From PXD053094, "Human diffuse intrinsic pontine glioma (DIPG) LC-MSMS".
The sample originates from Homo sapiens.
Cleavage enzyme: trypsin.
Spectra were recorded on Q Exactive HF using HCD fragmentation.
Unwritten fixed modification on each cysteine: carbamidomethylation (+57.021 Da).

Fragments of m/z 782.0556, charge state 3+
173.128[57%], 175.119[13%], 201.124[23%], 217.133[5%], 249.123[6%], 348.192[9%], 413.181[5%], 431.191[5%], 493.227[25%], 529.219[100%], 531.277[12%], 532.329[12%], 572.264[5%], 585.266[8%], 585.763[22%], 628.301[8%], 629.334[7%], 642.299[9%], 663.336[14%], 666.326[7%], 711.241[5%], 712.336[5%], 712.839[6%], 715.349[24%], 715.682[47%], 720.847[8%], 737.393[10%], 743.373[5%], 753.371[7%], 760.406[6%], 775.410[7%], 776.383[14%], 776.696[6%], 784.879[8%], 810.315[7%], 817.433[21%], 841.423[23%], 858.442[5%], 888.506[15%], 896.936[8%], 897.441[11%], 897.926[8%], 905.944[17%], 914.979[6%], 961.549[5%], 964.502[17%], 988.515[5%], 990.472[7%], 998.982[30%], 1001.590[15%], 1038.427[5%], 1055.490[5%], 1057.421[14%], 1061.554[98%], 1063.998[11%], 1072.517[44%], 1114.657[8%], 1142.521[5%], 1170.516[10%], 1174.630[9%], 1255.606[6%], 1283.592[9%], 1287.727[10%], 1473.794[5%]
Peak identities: 175.12 y1, 532.33 y4, 760.41 y6, 817.43 y7, 964.50 y8, 1061.55 y9, 531.28 y9^2+, 1174.63 y10, 1287.73 y11, 720.85 y12^2+, 784.88 y13^2+, 841.42 y14^2+, 905.94 y15^2+, 998.98 y16^2+, 666.33 y16^3+, 1072.52 y17^2+, 715.35 y17^3+, 201.12 b2, 348.19 b3, 776.38 b6, 1057.42 b8, 1170.52 b9, 1283.59 b10, 629.33 y5-17, 743.37 y6-17, 712.34 y12-17^2+, 896.94 y15-18^2+, 897.44 y15-17^2+, 990.47 y16-17^2+, 1064.00 y17-17^2+, 173.13 a2, 1142.52 a9, 1255.61 a10, 712.84 y12-17^2+ iso1, 715.68 y17^3+ iso1
Assignment: SIFWELQDIIPFGNNPIFR plus a potassium ion in place of a proton (+37.956 Da), site not determined
Match confidence: probable
Source protein: Delta(24)-sterol reductase (DHCR24, Q15392)